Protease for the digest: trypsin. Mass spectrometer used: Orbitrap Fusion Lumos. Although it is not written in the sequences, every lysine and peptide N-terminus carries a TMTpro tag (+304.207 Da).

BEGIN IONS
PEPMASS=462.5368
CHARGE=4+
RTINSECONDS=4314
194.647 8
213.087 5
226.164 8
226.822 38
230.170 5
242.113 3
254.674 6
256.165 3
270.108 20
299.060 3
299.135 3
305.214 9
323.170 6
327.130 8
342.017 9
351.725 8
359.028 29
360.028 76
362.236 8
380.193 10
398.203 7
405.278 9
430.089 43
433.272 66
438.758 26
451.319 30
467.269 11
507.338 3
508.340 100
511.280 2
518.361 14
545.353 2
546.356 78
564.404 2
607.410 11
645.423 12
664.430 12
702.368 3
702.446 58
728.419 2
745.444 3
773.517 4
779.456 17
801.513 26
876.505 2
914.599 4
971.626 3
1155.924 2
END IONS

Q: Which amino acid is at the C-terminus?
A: Lysine, written K.

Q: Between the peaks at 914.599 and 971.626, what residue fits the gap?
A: The gap is 57.027, which matches glycine (G), residue mass 57.021.

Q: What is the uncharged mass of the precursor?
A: Evaluating 4 × (m/z − 1.00728) gives 1846.118 Da.

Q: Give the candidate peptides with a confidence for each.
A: GAIVGVIGPN[+0.9840]GVGK [0.99]

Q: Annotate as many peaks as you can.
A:
* 213.087 = int PN[+0.9840]
* 226.164 = y(1)²⁺
* 254.674 = y(2)²⁺
* 256.165 = int VGV
* 270.108 = int GPN[+0.9840]
* 305.214 = whole tag
* 327.130 = int GPN[+0.9840]G
* 362.236 = b(1)
* 405.278 = a(2)
* 433.272 = b(2)
* 438.758 = y(6)²⁺
* 451.319 = y(1)
* 467.269 = y(7)²⁺
* 508.340 = y(2)
* 518.361 = a(3)
* 546.356 = b(3)
* 607.410 = y(3)
* 645.423 = b(4)
* 664.430 = y(4)
* 702.446 = b(5)
* 773.517 = a(6)
* 779.456 = y(5)
* 801.513 = b(6)
* 876.505 = y(6)
* 914.599 = b(7)
* 971.626 = b(8)

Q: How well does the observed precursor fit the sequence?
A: That is an error of +0.4 ppm, since the calculated m/z is 462.5366.

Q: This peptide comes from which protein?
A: Energy-dependent translational throttle protein EttA (ettA, Q6MNC7), residues 353 to 366.

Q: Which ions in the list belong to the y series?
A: y1, y2, y3, y4, y5, y6 and y7.